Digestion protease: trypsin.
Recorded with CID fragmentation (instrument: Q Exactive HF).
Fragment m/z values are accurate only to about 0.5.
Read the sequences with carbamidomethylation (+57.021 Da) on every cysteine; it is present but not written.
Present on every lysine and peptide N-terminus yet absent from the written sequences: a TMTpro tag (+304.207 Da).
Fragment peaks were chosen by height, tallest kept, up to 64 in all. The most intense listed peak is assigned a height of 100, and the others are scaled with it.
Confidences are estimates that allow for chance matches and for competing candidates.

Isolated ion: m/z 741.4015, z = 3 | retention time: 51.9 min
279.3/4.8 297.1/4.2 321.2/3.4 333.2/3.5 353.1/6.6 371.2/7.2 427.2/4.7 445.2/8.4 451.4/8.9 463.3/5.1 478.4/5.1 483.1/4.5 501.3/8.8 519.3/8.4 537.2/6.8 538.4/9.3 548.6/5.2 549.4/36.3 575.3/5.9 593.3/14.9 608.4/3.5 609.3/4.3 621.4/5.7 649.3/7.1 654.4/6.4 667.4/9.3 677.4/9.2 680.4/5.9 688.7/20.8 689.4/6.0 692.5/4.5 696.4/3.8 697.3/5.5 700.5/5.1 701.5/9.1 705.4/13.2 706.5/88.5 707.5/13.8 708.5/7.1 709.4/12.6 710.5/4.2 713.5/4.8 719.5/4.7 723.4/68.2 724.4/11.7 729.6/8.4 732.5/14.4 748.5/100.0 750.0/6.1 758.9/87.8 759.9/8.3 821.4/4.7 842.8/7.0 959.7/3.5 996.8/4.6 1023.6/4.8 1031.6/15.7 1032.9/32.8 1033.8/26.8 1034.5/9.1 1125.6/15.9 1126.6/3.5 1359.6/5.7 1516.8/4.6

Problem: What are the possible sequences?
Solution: KSASDSGCDPASK
ID confidence: confident
Also possible: none

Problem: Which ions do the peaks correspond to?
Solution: 451.4 y1 | 538.4 y2 | 549.4 b5++ | 593.3 b6++ | 609.3 y3 | 689.4 y4-NH3 | 692.5 b8-H2O++ | 701.5 b8++ | 706.5 y4 | 707.5 y4 isotope | 709.4 a1 | 750.0 b9-H2O++ | 758.9 b9++ | 821.4 y5 | 1125.6 y8 | 1126.6 y8 isotope | 1516.8 b9

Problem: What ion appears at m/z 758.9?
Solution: mz=758.9; ion=b9++; description=the first 9 residues (KSASDSGCD), charge 2+

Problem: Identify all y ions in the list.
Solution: y1, y2, y3, y4, y5 and y8.

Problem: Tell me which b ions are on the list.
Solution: b5, b6, b8 and b9.

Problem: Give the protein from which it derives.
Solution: Lysine-specific demethylase 3B (KDM3B, Q7LBC6), residues 288 to 300.